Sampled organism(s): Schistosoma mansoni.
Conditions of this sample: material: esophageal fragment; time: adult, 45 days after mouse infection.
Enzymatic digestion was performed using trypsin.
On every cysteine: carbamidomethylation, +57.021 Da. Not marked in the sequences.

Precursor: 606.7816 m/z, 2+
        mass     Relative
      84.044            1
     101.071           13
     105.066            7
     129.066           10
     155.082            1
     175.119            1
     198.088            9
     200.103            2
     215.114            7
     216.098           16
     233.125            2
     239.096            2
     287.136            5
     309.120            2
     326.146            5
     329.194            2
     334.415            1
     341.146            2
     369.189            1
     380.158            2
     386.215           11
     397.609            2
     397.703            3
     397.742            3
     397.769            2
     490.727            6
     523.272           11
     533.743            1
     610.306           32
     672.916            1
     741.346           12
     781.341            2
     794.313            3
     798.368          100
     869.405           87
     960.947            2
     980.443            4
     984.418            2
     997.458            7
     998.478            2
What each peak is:
- y1 +R, 175.12
- y3 +GP, 329.19
- y4 +G, 386.22
- y5 +H, 523.27
- y6 +S, 610.31
- y7 +M, 741.35
- y8 +G, 798.37
- y9 +A, 869.41
- y10 +Q, 997.46
- b2 +GA, 129.07
- b3 +S, 216.10
- y4-NH3, 369.19
- y8-NH3, 781.34
- y10-NH3, 980.44
- y10-NH3 2+, 490.73
- y11-H2O 2+, 533.74
- b3-H2O, 198.09
- b4-H2O, 326.15
- a2, 101.07
- int. GP, 155.08
- int. QA, 200.10
- int. ASQ, 287.14
- Imm-Q-NH3, 84.04
Putative peptide: GASQAGMSHGGPR (99%)
Mods: none
Error: +1.7 ppm
Explained intensity: 88%
Cleavages seen: 10 of 12
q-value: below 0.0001